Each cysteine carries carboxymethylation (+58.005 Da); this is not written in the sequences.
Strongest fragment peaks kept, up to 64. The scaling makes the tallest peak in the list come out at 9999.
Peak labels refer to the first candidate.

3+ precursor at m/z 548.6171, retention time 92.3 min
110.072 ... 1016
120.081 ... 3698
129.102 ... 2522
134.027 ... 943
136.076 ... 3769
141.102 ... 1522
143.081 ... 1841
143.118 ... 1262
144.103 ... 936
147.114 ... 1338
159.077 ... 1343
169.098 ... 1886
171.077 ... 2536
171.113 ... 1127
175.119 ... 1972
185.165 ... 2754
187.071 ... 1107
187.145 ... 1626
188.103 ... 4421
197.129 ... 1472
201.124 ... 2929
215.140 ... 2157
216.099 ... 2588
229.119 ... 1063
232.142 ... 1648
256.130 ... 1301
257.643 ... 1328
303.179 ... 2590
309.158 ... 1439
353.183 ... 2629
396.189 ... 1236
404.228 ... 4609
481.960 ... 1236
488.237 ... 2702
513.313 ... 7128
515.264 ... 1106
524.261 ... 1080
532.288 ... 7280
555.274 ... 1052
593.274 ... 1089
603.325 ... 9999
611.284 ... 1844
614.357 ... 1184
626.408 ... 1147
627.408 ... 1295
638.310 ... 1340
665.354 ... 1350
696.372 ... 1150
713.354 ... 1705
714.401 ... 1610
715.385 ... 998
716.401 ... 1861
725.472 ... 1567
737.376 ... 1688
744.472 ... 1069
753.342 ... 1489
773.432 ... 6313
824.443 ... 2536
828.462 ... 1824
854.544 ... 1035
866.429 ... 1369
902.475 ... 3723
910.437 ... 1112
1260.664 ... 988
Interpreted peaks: y(1) +R at 175.119; y(2) +G at 232.142; y(3) +A at 303.179; y(4) +T at 404.228; y(5) +Q at 532.288; y(6) +A at 603.325; y(7) +L at 716.401; y(8) +G at 773.432; y(9) +E at 902.475; y(13) at 1260.664; b(2) +NT at 216.099; y(5)-NH3 at 515.264; y(5)-H2O 2+ at 257.643; b(7)-H2O at 611.284; b(10)-H2O at 910.437; a(2) at 188.103; internal-PAS at 256.130
Sequence: NTPASASLEGLAQTAGR [99%]
Theoretical neutral mass: 1642.8275 Da
Mass error: +1.2 ppm
Intensity explained: 40%
Protein match: Transmembrane protein 237 (TMEM237, Q96Q45)
Protein's organism: Homo sapiens
Precursor neutral mass: 1642.829 Da
Stretches of unproven order: N1-T2, P3-A4, S5-L8

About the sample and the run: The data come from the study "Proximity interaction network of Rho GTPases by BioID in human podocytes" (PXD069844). Organism(s): Homo sapiens. For digestion, trypsin was used. Instrument used: Orbitrap Fusion.